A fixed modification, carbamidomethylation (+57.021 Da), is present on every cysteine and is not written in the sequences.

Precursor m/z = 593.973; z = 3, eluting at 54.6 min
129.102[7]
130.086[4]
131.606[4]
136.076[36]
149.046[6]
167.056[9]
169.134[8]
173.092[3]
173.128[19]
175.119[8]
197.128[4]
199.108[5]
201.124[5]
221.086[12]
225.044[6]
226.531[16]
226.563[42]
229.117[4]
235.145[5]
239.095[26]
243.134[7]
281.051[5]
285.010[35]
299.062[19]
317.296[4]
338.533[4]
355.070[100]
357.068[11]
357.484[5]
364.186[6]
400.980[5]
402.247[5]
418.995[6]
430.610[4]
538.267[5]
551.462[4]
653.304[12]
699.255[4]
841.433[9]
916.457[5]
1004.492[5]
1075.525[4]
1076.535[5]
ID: SLYVIEAYGTGSHLNR
Confidence in the match: probable, 90%
Also possible: none
Monoisotopic mass: 1778.8951 Da
Explained intensity: 22%
Bonds covered: 7 of 15
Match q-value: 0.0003
Measured neutral mass: 1778.897 Da
Order taken from the database: S1-L2, V4-E6, G9-H13, L14-N15
Ion assignments: 175.119 y1+ | 402.247 y3+ | 841.433 y8+ | 1004.492 y9+ | 1075.525 y10+ | 538.267 y10++ | 201.124 b2+ | 364.186 b3+ | 173.128 a2+ | 136.076 imm Y | 1076.535 y10+ isotope

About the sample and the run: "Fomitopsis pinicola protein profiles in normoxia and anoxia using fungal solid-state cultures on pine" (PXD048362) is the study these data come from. The sample is from Fomitopsis pinicola. Digestion protease: trypsin. The spectra were recorded on Orbitrap Exploris 480.